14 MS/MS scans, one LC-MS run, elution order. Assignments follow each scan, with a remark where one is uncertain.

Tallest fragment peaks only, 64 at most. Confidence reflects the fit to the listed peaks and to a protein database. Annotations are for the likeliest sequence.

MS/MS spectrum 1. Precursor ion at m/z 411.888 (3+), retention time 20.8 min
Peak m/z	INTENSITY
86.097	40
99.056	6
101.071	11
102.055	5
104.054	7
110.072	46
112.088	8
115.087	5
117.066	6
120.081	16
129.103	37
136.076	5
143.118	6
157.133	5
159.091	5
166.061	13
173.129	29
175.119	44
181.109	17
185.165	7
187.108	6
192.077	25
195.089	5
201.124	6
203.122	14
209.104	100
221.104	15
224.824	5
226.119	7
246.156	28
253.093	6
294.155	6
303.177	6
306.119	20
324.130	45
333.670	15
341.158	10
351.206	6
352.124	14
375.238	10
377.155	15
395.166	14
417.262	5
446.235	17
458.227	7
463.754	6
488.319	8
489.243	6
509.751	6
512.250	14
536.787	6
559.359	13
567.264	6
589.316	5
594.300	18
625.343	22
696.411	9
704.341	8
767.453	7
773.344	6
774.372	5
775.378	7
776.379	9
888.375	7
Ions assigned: 175.119 [y1]; 375.238 [y3]; 488.319 [y4]; 559.359 [y5]; 696.411 [y6]; 767.453 [y7]; 536.787 [y10-NH3^2]; 117.066 [a2]; 86.097 [immonium L/I]; 101.071 [immonium Q]; 110.072 [immonium H]; 112.088 [immonium R-NH3]
Candidate sequences:
  GSQGHAHALSLR: fairly high
Calculated monoisotopic mass: 1232.6374 Da
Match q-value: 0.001
Specificity: one end was not made by the enzyme
Order not fixed by the main ion series: G1-H5, S10-L11

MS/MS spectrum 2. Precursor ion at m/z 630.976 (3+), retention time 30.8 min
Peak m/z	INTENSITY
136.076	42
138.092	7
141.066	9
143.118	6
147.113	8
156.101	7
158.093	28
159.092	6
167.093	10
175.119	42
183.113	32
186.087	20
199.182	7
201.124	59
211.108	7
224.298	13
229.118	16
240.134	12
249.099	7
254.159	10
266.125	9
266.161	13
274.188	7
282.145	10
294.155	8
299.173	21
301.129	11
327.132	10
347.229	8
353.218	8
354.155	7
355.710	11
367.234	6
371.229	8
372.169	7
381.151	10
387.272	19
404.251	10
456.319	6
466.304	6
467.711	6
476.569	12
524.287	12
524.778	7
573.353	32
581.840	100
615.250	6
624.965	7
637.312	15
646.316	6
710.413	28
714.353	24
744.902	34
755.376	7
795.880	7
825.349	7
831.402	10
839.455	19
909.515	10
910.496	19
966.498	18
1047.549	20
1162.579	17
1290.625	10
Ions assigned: 175.119 [y1]; 274.188 [y2]; 387.272 [y3]; 573.353 [y4]; 710.413 [y5]; 355.710 [y5^2]; 839.455 [y6]; 910.496 [y7]; 1047.549 [y8]; 1162.579 [y9]; 1290.625 [y10]; 714.353 [y11^2]; 795.880 [y12^2]; 831.402 [y13^2]; 229.118 [b2]; 158.093 [y1-NH3]; 637.312 [y10-NH3^2]; 211.108 [b2-H2O]; 282.145 [b3-H2O]; 825.349 [b7-H2O]; 201.124 [a2]; 624.965 [p-NH3^3]; 266.125 [internal HQ]; 301.129 [internal YH]; 372.169 [internal AYH]; 381.151 [internal HQD]; 136.076 [immonium Y]; 159.092 [immonium W]
Candidate sequences:
  EVAYHQDHAEHWLVR at M+1: high
Calculated monoisotopic mass: 1888.8969 Da
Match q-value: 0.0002
Order not fixed by the main ion series: E1-V2

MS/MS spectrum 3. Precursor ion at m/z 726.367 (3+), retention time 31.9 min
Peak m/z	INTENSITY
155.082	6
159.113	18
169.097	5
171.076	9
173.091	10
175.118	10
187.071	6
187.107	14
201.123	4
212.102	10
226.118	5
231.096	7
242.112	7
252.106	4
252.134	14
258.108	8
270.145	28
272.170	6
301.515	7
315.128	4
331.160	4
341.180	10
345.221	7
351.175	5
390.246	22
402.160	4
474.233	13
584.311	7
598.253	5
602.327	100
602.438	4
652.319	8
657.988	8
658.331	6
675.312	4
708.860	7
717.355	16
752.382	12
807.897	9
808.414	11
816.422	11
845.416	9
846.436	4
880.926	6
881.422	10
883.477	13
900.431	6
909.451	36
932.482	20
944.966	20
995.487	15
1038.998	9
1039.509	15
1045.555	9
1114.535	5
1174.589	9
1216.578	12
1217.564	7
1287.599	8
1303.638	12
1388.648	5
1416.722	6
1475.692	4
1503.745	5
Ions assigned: 390.246 [y3]; 602.327 [y5]; 717.355 [y6]; 932.482 [y8]; 1045.555 [y9]; 1174.589 [y10]; 1303.638 [y11]; 652.319 [y11^2]; 1416.722 [y12]; 708.860 [y12^2]; 1503.745 [y13]; 752.382 [y13^2]; 816.422 [y14^2]; 880.926 [y15^2]; 909.451 [y16^2]; 944.966 [y17^2]; 995.487 [y18^2]; 1038.998 [y19^2]; 187.107 [b2]; 584.311 [y5-H2O]; 807.897 [y14-NH3^2]; 900.431 [y16-H2O^2]; 169.097 [b2-H2O]; 270.145 [b3-H2O]; 341.180 [b4-H2O]; 159.113 [a2]; 155.082 [internal TA-H2O]; 173.091 [internal TA]; 187.071 [internal GE]; 201.123 [internal SL]; 258.108 [internal EQ]; 315.128 [internal GEQ]; 331.160 [internal SKD]; 402.160 [internal GEQS]; 881.422 [y15^2 13C]; 1039.509 [y19^2 13C]
Candidate sequences:
  VSTAGEQSLEELSKDPDRSK at M+1: high
Calculated monoisotopic mass: 2175.0655 Da
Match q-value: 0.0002
Order not fixed by the main ion series: S13-K14, P16-D17, R18-K20

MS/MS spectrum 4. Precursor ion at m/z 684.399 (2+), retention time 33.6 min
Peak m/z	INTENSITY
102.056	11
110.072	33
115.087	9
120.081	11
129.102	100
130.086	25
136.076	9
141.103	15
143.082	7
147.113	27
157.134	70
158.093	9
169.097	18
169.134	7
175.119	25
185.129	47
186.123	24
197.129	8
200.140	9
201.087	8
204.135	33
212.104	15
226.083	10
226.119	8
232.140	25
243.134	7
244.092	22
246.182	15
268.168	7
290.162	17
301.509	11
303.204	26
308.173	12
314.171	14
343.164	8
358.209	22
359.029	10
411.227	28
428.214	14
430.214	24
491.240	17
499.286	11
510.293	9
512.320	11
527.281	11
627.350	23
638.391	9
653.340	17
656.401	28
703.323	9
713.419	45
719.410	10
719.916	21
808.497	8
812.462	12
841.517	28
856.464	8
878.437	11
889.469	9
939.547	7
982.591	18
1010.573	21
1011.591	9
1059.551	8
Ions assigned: 147.113 [y1]; 246.182 [y2]; 656.401 [y6]; 841.517 [y7]; 185.129 [b2]; 314.171 [b3]; 428.214 [b4]; 527.281 [b5]; 129.102 [y1-H2O]; 130.086 [y1-NH3]; 638.391 [y6-H2O]; 157.134 [a2]; 499.286 [a5]; 343.164 [internal ENV]; 411.227 [internal PALE]; 510.293 [internal PALEV]; 102.056 [immonium E]
Candidate sequences:
  ALENVK(+57.02)PALEVK: low
  ALENVKPALE(+57.02)VK: very low
The site of the modification is ambiguous.

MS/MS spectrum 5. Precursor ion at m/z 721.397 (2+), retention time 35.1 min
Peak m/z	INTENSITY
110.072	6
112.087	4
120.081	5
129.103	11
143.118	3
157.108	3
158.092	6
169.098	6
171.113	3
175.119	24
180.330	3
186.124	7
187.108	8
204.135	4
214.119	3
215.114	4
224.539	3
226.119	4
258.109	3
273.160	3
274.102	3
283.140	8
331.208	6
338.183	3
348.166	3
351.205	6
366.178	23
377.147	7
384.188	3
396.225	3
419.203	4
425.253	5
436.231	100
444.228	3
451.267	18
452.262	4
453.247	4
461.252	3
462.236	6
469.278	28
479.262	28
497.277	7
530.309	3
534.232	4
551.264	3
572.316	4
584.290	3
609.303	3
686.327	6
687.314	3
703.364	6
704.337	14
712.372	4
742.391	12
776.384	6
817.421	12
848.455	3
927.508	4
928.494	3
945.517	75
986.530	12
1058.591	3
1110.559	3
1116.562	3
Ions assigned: 204.135 [y2]; 572.316 [y5]; 848.455 [y7]; 945.517 [y8]; 1058.591 [y9]; 226.119 [b2]; 283.140 [b3]; 384.188 [b4]; 497.277 [b5]; 129.103 [y1-H2O]; 186.124 [y2-H2O]; 187.108 [y2-NH3]; 927.508 [y8-H2O]; 928.494 [y8-NH3]; 366.178 [b4-H2O]; 479.262 [b5-H2O]; 469.278 [a5]; 530.309 [internal PYLR]; 742.391 [internal PYLRPD]; 112.087 [immonium R-NH3]
Candidate sequences:
  KN(-17.03)GTIPYLRPDGK: medium

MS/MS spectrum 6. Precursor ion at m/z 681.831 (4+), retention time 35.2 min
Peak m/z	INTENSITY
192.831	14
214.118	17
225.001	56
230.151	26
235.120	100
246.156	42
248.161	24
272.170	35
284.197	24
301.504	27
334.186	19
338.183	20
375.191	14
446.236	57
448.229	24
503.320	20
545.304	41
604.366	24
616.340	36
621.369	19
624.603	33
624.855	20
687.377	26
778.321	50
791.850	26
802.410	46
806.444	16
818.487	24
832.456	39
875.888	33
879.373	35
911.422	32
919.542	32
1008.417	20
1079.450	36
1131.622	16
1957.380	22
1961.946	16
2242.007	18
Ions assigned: 246.156 [y2]; 375.191 [y3]; 446.236 [y4]; 545.304 [y5]; 616.340 [y6]; 687.377 [y7]; 802.410 [y8]; 791.850 [b16^2]; 875.888 [b18^2]; 911.422 [b19^2]
Candidate sequences:
  TAETSAARHEPDATSGPAAVDAAVAEAR at M+2: fairly high
Calculated monoisotopic mass: 2721.2954 Da
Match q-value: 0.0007
Order not fixed by the main ion series: T1-G16, P17-A18, A27-R28

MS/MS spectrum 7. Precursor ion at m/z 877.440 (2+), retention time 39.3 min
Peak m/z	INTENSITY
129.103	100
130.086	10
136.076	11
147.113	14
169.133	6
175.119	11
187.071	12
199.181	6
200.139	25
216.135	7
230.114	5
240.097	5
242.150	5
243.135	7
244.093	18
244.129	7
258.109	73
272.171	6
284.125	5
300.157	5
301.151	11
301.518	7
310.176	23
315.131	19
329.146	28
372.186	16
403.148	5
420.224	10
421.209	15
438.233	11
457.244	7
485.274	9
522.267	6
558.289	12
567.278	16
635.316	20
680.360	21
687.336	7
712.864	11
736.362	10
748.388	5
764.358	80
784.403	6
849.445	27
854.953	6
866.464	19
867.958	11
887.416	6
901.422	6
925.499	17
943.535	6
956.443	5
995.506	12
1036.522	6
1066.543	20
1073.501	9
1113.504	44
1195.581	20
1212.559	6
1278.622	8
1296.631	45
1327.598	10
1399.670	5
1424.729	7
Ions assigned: 147.113 [y1]; 310.176 [y2]; 438.233 [y3]; 567.278 [y4]; 680.360 [y5]; 866.464 [y7]; 995.506 [y8]; 1066.543 [y9]; 1195.581 [y10]; 1296.631 [y11]; 1424.729 [y12]; 712.864 [y12^2]; 748.388 [y13^2]; 187.071 [b2]; 258.109 [b3]; 329.146 [b4]; 457.244 [b5]; 558.289 [b6]; 687.336 [b7]; 887.416 [b9]; 129.103 [y1-H2O]; 130.086 [y1-NH3]; 420.224 [y3-H2O]; 421.209 [y3-NH3]; 1278.622 [y11-H2O]; 240.097 [b3-H2O]; 230.114 [a3]; 301.151 [a4]; 200.139 [internal AK]; 243.135 [internal LE]; 136.076 [immonium Y]
Candidate sequences:
  ADAAKTEAESVLEQYK at M+1: high
Calculated monoisotopic mass: 1751.8578 Da
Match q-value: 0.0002
Order not fixed by the main ion series: A1-D2, S10-V11

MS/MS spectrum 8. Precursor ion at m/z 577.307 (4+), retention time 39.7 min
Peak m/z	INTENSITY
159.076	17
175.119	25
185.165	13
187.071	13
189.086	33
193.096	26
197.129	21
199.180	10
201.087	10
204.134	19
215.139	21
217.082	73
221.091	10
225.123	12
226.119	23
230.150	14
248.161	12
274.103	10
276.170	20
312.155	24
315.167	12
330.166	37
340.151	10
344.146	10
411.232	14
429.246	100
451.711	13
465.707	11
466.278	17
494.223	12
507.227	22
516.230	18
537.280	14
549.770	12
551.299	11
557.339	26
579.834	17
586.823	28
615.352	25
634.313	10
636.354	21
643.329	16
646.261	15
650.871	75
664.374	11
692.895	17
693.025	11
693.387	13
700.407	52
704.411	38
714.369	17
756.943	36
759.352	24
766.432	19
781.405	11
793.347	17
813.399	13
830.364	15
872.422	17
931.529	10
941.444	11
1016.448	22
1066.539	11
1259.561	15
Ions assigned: 204.134 [y2]; 429.246 [y4]; 557.339 [y5]; 704.411 [y6]; 931.529 [y9]; 466.278 [y9^2]; 230.150 [b2]; 330.166 [b9^3]; 551.299 [b10^2]; 315.167 [y3-NH3]; 411.232 [y4-H2O]; 274.103 [internal SAN(+0.98)]
Candidate sequences:
  TKGMERGDLLSAN(+0.98)GGIFKPQGK at M+1: fairly high
Calculated monoisotopic mass: 2304.1896 Da
Order not fixed by the main ion series: T1-K2, G3-L9, S11-N13, G14-I16, P19-Q20, G21-K22

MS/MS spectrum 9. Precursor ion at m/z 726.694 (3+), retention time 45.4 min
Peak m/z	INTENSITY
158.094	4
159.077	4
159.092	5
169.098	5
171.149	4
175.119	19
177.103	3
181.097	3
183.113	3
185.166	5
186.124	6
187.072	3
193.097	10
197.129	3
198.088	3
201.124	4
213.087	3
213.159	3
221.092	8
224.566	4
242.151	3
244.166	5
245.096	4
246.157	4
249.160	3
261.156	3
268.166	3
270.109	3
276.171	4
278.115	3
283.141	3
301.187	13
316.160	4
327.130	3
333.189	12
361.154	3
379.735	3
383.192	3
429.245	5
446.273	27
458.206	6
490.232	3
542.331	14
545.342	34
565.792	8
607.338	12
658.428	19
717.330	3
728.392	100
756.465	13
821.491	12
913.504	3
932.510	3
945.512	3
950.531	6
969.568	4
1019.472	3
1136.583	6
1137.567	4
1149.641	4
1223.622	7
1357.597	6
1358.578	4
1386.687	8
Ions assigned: 175.119 [y1]; 246.157 [y2]; 333.189 [y3]; 446.273 [y4]; 545.342 [y5]; 658.428 [y6]; 821.491 [y7]; 950.531 [y8]; 1136.583 [y10]; 1223.622 [y11]; 1386.687 [y12]; 221.092 [b2]; 278.115 [b3]; 1357.597 [b12]; 158.094 [y1-NH3]; 316.160 [y3-NH3]; 429.245 [y4-NH3]; 932.510 [y8-H2O]; 361.154 [b4-H2O]; 193.097 [a2]; 159.077 [internal GT]; 183.113 [internal LS-H2O]; 185.166 [internal LV-CO]; 187.072 [internal GE]; 201.124 [internal LS]; 213.159 [internal LV]
Candidate sequences:
  YGGTEVK(+57.02)YSGEEYLVLSAR: low
  (+57.02)-YGGTEVKYSGEEYLVLSAR: very low
  YGGTE(+57.02)VKYSGEEYLVLSAR: very low
The site of the modification is ambiguous.

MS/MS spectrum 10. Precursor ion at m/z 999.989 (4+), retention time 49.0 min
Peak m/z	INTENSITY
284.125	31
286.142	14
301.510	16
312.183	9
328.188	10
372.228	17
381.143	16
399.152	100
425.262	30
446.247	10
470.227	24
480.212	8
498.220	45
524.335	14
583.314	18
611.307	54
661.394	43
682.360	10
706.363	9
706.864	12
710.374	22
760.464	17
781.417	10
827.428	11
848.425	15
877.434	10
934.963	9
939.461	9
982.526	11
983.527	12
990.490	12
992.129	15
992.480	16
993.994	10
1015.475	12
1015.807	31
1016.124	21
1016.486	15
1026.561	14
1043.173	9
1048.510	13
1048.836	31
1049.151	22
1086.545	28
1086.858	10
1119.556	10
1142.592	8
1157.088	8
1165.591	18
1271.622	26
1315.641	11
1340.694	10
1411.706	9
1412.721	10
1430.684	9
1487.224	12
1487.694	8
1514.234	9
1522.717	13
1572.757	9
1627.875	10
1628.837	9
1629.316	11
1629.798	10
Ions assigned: 312.183 [y2]; 425.262 [y3]; 524.335 [y4]; 661.394 [y5]; 760.464 [y6]; 1026.561 [y8]; 1340.694 [y11]; 1411.706 [y12]; 706.363 [y12^2]; 827.428 [y14^2]; 993.994 [y17^2]; 1086.545 [y19^2]; 1165.591 [y21^2]; 1271.622 [y23^2]; 1522.717 [y28^2]; 1015.475 [y28^3]; 1048.510 [y29^3]; 1157.088 [y21-NH3^2]; 1119.556 [b12-H2O]; 284.125 [internal PDA]; 286.142 [internal ADV]; 328.188 [internal DVL]; 399.152 [internal PDAD]; 498.220 [internal PDADV]; 611.307 [internal PDADVL]; 706.864 [y12^2 13C]; 1015.807 [y28^3 13C]; 1048.836 [y29^3 13C]; 1412.721 [y12 13C]
Candidate sequences:
  AAVPDADVLVADDNSPDGTGKFADEIAAQDEHVHVLHR at M+2: fairly high
Calculated monoisotopic mass: 3993.9093 Da
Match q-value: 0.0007
Order not fixed by the main ion series: A1-L9, A11-S15, P16-D17, G18-T19, G20-K21, F22-D24, E25-I26, A28-D30, E31-H32, H37-R38

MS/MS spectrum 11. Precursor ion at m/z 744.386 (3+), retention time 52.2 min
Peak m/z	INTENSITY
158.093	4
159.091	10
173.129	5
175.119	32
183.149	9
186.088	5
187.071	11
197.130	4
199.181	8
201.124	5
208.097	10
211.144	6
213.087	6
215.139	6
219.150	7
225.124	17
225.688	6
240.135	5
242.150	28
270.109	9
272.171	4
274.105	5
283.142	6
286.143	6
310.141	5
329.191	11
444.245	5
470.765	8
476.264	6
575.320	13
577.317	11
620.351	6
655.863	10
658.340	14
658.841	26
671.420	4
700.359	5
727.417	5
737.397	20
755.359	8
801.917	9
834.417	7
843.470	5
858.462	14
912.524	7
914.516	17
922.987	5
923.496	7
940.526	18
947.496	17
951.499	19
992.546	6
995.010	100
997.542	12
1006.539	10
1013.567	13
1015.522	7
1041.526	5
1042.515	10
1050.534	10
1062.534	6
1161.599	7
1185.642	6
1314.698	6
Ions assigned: 175.119 [y1]; 577.317 [y5]; 834.417 [y8]; 947.496 [y9]; 1062.534 [y10]; 1161.599 [y11]; 737.397 [y14^2]; 801.917 [y15^2]; 858.462 [y16^2]; 922.987 [y17^2]; 951.499 [y18^2]; 995.010 [y19^2]; 242.150 [b2]; 158.093 [y1-NH3]; 1050.534 [y20-NH3^2]; 225.124 [b2-NH3]; 187.071 [internal GE]; 274.105 [internal SGE]; 286.143 [internal EGV]; 923.496 [y17^2 13C]
Candidate sequences:
  LQSGEIEGVRVDLGAESMLAR at M+1: fairly high
Calculated monoisotopic mass: 2229.1423 Da
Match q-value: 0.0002
Order not fixed by the main ion series: L1-Q2, G8-R10, G14-E16, S17-A20

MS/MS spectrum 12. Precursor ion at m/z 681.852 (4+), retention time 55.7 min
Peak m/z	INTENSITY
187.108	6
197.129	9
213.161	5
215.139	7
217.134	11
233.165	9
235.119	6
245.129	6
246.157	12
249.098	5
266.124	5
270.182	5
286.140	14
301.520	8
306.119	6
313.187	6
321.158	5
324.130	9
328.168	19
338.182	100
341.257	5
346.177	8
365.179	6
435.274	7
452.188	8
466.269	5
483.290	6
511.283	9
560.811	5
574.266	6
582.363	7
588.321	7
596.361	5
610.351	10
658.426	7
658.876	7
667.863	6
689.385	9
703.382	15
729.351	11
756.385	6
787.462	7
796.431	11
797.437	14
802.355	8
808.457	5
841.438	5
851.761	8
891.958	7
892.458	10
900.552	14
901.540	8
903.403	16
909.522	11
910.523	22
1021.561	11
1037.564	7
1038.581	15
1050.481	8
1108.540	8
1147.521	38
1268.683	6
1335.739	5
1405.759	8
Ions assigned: 338.182 [y2]; 802.355 [y5]; 903.403 [y6]; 1050.481 [y7]; 1147.521 [y8]; 574.266 [y8^2]; 756.385 [y17^3]; 808.457 [b8]; 321.158 [y2-NH3]; 286.140 [internal ADV]; 328.168 [internal PFT-H2O]; 346.177 [internal PFT]
Candidate sequences:
  GLADVVPRPLKYEHPFTYWDYR at M+2: fairly high
Calculated monoisotopic mass: 2721.3704 Da
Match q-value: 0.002
Order not fixed by the main ion series: G1-V5, V6-R8, P9-H14, Y18-D20, Y21-R22

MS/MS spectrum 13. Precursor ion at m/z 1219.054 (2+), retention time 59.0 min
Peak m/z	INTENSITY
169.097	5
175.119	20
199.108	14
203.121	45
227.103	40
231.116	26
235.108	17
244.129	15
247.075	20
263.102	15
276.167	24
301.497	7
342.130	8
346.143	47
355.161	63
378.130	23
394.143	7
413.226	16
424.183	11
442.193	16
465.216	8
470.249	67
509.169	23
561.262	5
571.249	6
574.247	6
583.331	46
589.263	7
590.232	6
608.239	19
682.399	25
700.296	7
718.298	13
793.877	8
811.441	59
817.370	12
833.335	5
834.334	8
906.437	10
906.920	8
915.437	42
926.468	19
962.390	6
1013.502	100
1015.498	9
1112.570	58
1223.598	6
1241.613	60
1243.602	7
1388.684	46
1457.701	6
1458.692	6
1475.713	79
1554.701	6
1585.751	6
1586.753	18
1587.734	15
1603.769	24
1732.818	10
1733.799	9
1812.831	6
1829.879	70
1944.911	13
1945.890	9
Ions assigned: 175.119 [y1]; 276.167 [y2]; 413.226 [y3]; 470.249 [y4]; 583.331 [y5]; 682.399 [y6]; 811.441 [y7]; 926.468 [y8]; 1013.502 [y9]; 1112.570 [y10]; 1241.613 [y11]; 1388.684 [y12]; 1475.713 [y13]; 1603.769 [y14]; 1732.818 [y15]; 1829.879 [y16]; 915.437 [y16^2]; 1944.911 [y17]; 346.143 [b3]; 608.239 [b5]; 834.334 [b7]; 962.390 [b8]; 1223.598 [y11-H2O]; 1457.701 [y13-H2O]; 1458.692 [y13-NH3]; 1585.751 [y14-H2O]; 1586.753 [y14-NH3]; 793.877 [y14-NH3^2]; 1812.831 [y16-NH3]; 906.437 [y16-H2O^2]; 906.920 [y16-NH3^2]; 590.232 [b5-H2O]; 199.108 [internal PE-CO]; 227.103 [internal PE]; 235.108 [internal SF]; 263.102 [internal FD]; 342.130 [internal DPE]; 355.161 [internal PEQ]; 442.193 [internal PEQS]; 589.263 [internal PEQSF]
Candidate sequences:
  (+42.01)-VM(+15.99)GFDPEQSFEVSDEVLGHTR: fairly high
Calculated monoisotopic mass: 2436.0904 Da
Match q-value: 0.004
Order not fixed by the main ion series: V1-G3

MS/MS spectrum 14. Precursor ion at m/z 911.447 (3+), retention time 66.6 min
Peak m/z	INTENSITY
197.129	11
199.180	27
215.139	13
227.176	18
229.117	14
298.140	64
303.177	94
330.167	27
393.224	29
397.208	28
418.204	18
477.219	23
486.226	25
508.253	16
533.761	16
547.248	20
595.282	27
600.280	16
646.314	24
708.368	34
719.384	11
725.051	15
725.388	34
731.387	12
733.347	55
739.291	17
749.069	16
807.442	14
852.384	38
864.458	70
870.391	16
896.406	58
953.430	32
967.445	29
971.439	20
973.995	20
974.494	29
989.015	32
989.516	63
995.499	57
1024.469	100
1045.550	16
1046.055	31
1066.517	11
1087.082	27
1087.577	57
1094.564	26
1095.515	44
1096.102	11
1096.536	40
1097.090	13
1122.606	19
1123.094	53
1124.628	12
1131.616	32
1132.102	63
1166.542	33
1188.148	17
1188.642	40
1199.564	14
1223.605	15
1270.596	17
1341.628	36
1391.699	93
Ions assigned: 393.224 [y3]; 508.253 [y4]; 595.282 [y5]; 708.368 [y6]; 807.442 [y7]; 864.458 [y8]; 995.499 [y9]; 1094.564 [y10]; 1223.605 [y11]; 1391.699 [y13]; 870.391 [b8]; 971.439 [b9]; 486.226 [b9^2]; 1199.564 [b11]; 600.280 [b11^2]; 1270.596 [b12]; 1341.628 [b13]; 739.291 [b7-H2O]; 852.384 [b8-H2O]; 953.430 [b9-H2O]; 477.219 [b9-H2O^2]; 1066.517 [b10-H2O]; 533.761 [b10-H2O^2]; 298.140 [internal PAE]; 330.167 [internal TID]; 397.208 [internal PAEV]
Candidate sequences:
  (+57.02)-AEHTSSSITIDAAPAEVMGVISDFAR: very low
  AEH(+57.02)TSSSITIDAAPAEVMGVISDFAR: very low
  AE(+57.02)HTSSSITIDAAPAEVMGVISDFAR: very low
The site of the modification is ambiguous.

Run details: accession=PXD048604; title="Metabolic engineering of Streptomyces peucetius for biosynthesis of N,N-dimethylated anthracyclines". The sample material stems from Streptomyces peucetius subsp. caesius. The digesting enzyme was trypsin. MS/MS on Q Exactive HF, fragmentation by HCD.